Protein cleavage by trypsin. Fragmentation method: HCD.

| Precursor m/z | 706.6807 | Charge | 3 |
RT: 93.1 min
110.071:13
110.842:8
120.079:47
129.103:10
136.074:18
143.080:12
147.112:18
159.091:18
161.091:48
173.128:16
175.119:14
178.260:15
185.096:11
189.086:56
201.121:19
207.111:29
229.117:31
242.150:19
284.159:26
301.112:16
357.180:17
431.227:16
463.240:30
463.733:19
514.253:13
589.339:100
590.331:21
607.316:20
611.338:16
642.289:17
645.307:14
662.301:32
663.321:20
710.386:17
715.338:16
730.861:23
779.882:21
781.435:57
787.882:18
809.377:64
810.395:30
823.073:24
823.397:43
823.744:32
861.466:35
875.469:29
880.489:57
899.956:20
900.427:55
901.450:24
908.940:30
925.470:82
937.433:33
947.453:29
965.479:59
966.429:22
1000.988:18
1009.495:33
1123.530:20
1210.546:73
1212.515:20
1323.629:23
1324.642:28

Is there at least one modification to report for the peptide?
No, none to report.

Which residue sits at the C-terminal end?
Lysine (K).

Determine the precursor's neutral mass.
Result 2117.020 Da; calc: (m/z − 1.00728) × 3.

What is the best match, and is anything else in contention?
TSLQDIHISWQFNQEGSK
Estimated confidence: 0.99

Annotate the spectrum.
y1 = 147.112 | y6 = 662.301 | y7 = 809.377 | y8 = 937.433 | y9 = 1123.530 | y10 = 1210.546 | y11 = 1323.629 | y12++ = 730.861 | y15++ = 908.940 | y16++ = 965.479 | b2 = 189.086 | y1-H2O = 129.103 | y15-NH3++ = 900.427 | b3-H2O = 284.159 | a2 = 161.091 | H immonium = 110.071 | F immonium = 120.079 | W immonium = 159.091 | y11 isotope = 1324.642

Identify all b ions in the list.
b2.

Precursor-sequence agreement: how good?
From the calculated m/z, 706.6799, an error of +1.2 ppm follows.